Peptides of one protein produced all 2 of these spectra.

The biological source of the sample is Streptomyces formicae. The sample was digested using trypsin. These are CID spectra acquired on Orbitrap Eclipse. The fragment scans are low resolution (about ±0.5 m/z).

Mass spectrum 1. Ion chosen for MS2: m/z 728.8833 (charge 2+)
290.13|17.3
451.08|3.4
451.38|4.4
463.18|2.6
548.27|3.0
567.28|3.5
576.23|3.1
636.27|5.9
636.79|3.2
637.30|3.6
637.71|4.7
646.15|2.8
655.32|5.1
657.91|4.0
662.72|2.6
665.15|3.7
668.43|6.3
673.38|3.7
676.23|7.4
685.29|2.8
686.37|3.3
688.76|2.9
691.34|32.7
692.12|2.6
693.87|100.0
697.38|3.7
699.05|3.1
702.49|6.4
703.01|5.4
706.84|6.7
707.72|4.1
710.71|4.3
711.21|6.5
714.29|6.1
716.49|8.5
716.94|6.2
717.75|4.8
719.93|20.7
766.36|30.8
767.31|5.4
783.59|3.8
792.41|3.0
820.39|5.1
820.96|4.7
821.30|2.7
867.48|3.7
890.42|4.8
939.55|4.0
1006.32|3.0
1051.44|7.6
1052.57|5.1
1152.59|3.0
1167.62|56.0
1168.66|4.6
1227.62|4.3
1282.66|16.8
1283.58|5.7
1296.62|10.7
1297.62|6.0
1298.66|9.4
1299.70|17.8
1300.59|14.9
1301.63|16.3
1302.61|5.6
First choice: [+304.2071]-TGIDTFLDDR
Probability: 0.99
Identified fragments:
290.13 → y2
463.18 → b2
548.27 → a3
673.38 → b4-H2O
691.34 → b4
719.93 → p-H2O^2+
766.36 → y6
767.31 → y6 13C
792.41 → b5
939.55 → b6
1051.44 → y9
1052.57 → b7
1167.62 → b8
1168.66 → b8 13C
1282.66 → b9
1283.58 → b9 13C

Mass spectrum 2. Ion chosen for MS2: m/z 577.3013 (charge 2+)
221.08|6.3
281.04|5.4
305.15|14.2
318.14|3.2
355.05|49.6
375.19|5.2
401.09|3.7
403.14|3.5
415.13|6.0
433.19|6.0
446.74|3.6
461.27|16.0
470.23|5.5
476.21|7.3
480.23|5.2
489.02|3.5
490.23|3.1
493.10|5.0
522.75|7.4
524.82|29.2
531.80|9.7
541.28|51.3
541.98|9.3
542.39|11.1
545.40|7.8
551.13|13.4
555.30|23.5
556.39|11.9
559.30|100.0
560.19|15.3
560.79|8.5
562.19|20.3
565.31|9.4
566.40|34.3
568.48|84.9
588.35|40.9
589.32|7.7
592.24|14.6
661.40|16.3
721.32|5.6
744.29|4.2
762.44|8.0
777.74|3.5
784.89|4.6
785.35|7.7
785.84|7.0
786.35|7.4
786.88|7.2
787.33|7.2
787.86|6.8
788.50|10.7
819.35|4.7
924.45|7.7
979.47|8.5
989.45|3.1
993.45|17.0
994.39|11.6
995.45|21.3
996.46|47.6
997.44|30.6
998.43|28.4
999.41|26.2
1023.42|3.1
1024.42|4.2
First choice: [+304.2071]-QEVTGC[+57.0215]R
Probability: 0.99
Identified fragments:
318.14 → y2-NH3
375.19 → y3-NH3
433.19 → b1
476.21 → y4-NH3
493.10 → y4
545.40 → b2-NH3
562.19 → b2
568.48 → p-H2O^2+
592.24 → y5
661.40 → b3
721.32 → y6
744.29 → b4-H2O
762.44 → b4
819.35 → b5
979.47 → b6

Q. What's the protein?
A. Tat pathway signal sequence domain protein (KY5_7976c, A0A291QNA8).

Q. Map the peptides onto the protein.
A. QEVTGCR (98-104), TGIDTFLDDR (223-232).

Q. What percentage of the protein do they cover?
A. Covered residues: 17/266 (6%).